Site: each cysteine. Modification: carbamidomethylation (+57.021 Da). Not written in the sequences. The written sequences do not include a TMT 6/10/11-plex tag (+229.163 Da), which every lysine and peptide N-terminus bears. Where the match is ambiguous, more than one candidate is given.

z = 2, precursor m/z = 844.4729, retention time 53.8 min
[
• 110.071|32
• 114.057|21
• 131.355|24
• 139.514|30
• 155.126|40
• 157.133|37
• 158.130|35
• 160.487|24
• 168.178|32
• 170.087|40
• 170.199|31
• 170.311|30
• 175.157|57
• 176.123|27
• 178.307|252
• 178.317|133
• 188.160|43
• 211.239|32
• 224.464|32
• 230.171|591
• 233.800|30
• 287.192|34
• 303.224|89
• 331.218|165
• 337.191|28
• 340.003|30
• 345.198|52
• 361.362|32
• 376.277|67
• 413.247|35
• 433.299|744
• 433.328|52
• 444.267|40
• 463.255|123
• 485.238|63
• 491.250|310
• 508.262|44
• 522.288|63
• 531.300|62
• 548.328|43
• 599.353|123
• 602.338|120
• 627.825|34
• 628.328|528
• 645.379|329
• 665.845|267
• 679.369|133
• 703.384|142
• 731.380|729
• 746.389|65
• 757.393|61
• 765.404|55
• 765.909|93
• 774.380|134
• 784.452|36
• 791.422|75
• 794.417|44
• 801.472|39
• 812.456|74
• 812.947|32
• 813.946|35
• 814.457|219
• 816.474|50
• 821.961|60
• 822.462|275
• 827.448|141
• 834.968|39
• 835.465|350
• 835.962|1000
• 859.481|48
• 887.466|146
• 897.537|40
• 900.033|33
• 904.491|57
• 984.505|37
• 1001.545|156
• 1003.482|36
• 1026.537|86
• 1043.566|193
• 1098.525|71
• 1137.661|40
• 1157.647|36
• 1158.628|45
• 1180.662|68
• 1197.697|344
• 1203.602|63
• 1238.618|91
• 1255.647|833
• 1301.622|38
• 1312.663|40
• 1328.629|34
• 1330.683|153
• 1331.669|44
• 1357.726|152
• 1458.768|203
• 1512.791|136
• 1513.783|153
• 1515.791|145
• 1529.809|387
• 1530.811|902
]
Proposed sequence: TCPWLRPDGK (secure)
Molecular formula: C70[13C]8H124N18[15N]2O19S | Calculated mass: 1686.9281 Da | Precursor error: +1.8 ppm | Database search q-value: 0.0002 | Measured neutral mass: 1686.931 Da | Order not fixed by the main ion series: P3-W4
Annotated peaks:
376.277	y1
433.299	y2
548.328	y3
645.379	y4
801.472	y5
1197.697	y8
599.353	y8^2
1357.726	y9
679.369	y9^2
331.218	b1
491.250	b2
774.380	b4
887.466	b5
1043.566	b6
522.288	b6^2
1255.647	b8
628.328	b8^2
1312.663	b9
531.300	y3-17
784.452	y5-17
897.537	y6-17
1180.662	y8-17
1026.537	b6-17
1238.618	b8-17
303.224	a1
463.255	a2
746.389	a4
835.465	precursor-18^2
835.962	precursor-17^2
765.404	internal PWLRPD
230.171	intact tag

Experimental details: Species sampled: Arabidopsis thaliana. Sample conditions: strain: Col-4; material: seedlings; genotype: wild type; medium: half-strength Murashige and Skoog, 1% sucrose, agar; fraction: 5. Digestion protease: trypsin. Instrument: Orbitrap Fusion Lumos (fragmentation by HCD).